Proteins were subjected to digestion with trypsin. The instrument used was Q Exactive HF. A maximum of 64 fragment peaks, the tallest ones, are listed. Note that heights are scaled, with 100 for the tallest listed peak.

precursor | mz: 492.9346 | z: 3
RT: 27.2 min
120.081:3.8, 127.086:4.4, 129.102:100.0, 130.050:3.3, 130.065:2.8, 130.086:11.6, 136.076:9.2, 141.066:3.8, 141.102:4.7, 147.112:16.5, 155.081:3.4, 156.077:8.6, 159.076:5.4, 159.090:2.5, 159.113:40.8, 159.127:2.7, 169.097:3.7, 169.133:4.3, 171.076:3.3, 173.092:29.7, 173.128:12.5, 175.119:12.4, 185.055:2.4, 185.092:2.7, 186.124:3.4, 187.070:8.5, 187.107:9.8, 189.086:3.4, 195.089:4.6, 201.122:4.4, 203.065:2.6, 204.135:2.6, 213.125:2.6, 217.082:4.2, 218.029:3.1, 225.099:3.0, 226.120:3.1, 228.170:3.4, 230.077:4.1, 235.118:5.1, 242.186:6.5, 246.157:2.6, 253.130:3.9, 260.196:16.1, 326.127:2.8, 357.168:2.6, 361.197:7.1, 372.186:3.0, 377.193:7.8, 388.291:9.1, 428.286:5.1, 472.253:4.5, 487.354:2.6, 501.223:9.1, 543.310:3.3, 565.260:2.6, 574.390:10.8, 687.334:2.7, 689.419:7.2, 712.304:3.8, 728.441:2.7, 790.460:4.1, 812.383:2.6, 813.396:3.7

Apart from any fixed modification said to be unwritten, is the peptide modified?
No, none to report.

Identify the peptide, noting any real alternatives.
SVKGEGETDSVKLK
Match probability: 99%
Lower-ranked matches: none

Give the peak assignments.
  129.102 y(1)-H2O
  130.086 y(1)-NH3
  147.112 y(1)
  159.113 a(2)
  169.097 b(2)-H2O
  187.107 b(2)
  242.186 y(2)-H2O
  260.196 y(2)
  372.186 internal KGEG
  388.291 y(3)
  428.286 internal SVKL
  487.354 y(4)
  574.390 y(5)
  687.334 b(7)
  689.419 y(6)
  790.460 y(7)

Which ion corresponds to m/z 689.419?
m/z 689.419: y(6), the last 6 residues (DSVKLK), charge 1+.

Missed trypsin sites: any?
Total missed: 2 (after K3 and K12).